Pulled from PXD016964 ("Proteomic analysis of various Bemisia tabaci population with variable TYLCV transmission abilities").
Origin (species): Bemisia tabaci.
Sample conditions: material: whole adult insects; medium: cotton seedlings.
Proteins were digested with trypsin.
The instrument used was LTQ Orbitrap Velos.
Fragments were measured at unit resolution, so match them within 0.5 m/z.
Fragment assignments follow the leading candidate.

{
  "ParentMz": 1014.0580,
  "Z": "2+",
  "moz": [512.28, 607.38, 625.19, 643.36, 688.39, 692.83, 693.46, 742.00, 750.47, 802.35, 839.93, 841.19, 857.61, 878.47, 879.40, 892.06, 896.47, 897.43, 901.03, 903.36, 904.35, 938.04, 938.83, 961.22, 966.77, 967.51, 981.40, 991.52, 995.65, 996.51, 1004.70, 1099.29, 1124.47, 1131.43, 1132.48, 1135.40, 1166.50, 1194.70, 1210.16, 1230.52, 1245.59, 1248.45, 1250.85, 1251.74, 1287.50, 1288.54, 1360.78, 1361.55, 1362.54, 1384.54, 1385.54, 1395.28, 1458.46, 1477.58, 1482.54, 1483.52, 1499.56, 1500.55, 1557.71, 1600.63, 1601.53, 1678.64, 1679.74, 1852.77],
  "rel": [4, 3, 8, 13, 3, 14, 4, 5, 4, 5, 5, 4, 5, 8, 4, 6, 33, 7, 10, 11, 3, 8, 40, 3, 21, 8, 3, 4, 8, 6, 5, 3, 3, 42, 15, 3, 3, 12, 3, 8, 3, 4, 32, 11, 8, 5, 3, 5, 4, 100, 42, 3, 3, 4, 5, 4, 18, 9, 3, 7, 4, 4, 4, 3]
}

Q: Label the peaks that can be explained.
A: 688.39 -> y(6) | 802.35 -> y(7) | 903.36 -> y(8) | 1131.43 -> y(10) | 1230.52 -> y(11) | 1287.50 -> y(12) | 1384.54 -> y(13) | 692.83 -> y(13)++ | 1499.56 -> y(14) | 750.47 -> y(14)++ | 1600.63 -> y(15) | 901.03 -> y(17)++ | 643.36 -> b(6) | 896.47 -> b(9) | 1124.47 -> b(11) | 1852.77 -> b(18) | 1482.54 -> y(14)-NH3 | 625.19 -> b(6)-H2O | 878.47 -> b(9)-H2O | 991.52 -> b(10)-H2O | 981.40 -> a(10) | 879.40 -> b(9)-H2O isotope | 897.43 -> b(9) isotope | 904.35 -> y(8) isotope | 1132.48 -> y(10) isotope | 1288.54 -> y(12) isotope | 1385.54 -> y(13) isotope | 1483.52 -> y(14)-NH3 isotope | 1500.55 -> y(14) isotope | 1601.53 -> y(15) isotope

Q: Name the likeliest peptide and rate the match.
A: LLSLTDPGVLDTNSELAIR
Estimated probability: 99%
Other contenders: n/a

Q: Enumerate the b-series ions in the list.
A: b6, b9, b11 and b18.

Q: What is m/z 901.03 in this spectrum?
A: m/z 901.03 is assigned as y(17)++, that is, the last 17 residues (SLTDPGVLDTNSELAIR), charge 2+.

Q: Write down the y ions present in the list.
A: y6, y7, y8, y10, y11, y12, y13, y14, y15 and y17.